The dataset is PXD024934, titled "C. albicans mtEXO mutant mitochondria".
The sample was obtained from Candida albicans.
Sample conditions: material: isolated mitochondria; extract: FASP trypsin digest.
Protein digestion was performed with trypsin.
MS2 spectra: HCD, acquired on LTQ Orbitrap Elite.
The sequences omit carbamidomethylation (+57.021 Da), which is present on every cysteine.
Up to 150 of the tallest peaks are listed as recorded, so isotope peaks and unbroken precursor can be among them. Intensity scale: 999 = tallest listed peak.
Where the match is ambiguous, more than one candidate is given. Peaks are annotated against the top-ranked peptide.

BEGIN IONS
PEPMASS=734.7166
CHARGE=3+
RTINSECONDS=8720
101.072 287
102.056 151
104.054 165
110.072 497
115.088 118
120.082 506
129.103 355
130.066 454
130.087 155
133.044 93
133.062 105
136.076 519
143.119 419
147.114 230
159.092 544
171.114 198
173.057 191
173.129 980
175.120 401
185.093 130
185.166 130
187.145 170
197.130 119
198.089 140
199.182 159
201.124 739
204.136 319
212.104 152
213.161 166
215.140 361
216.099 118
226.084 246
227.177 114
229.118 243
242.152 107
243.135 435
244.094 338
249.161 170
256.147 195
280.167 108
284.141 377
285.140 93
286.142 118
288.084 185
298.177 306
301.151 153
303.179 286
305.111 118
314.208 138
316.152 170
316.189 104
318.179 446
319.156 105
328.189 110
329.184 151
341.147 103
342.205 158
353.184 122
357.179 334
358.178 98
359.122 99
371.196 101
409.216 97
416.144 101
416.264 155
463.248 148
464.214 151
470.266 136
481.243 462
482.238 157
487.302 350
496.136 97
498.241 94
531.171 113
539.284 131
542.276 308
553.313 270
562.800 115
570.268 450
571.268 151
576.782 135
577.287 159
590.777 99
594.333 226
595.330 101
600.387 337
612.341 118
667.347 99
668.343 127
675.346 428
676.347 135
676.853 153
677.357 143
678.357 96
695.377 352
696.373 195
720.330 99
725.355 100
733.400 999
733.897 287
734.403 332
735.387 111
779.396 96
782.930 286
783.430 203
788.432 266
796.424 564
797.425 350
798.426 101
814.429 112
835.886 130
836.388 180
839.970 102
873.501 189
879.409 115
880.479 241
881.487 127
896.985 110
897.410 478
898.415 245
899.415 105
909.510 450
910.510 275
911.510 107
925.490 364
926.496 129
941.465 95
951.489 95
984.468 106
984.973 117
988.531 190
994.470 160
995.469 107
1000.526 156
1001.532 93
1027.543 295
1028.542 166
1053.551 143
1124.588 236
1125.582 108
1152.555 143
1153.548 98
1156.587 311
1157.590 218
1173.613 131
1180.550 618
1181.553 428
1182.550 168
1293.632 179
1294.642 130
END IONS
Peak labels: 147.114 [y1]; 204.136 [y2]; 318.179 [y3]; 481.243 [y4]; 594.333 [y5]; 695.377 [y6]; 796.424 [y7]; 909.510 [y8]; 171.114 [b2]; 286.142 [b3]; 570.268 [b5]; 897.410 [b8]; 994.470 [b9]; 1180.550 [b10]; 590.777 [b10^2]; 1293.632 [b11]; 129.103 [y1-H2O]; 130.087 [y1-NH3]; 301.151 [y3-NH3]; 464.214 [y4-NH3]; 779.396 [y7-NH3]; 879.409 [b8-H2O]; 143.119 [a2]; 542.276 [a5]; 1152.555 [a10]; 298.177 [internal LTT-H2O]; 316.189 [internal LTT]; 102.056 [immonium E]; 110.072 [immonium H]; 120.082 [immonium F]; 136.076 [immonium Y]; 159.092 [immonium W]; 571.268 [b5 iso1]; 797.425 [y7 iso1]; 798.426 [y7 iso2]; 898.415 [b8 iso1]; 899.415 [b8 iso2]; 910.510 [y8 iso1]; 911.510 [y8 iso2]; 995.469 [b9 iso1]; 1153.548 [a10 iso1]; 1181.553 [b10 iso1]; 1182.550 [b10 iso2]; 1294.642 [b11 iso1]
First choice: GIDFHPTEPWILTTLYNGK
Confidence: firm, 99%
Elemental formula: C104H152N24O29
Theoretical neutral mass: 2201.1157 Da
Matched intensity: 37%
Bonds covered: 14 of 18
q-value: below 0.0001
Species: Candida albicans
Precursor neutral mass: 2201.128 Da
Stretches of unproven order: G1-I2, F4-H5, P6-E8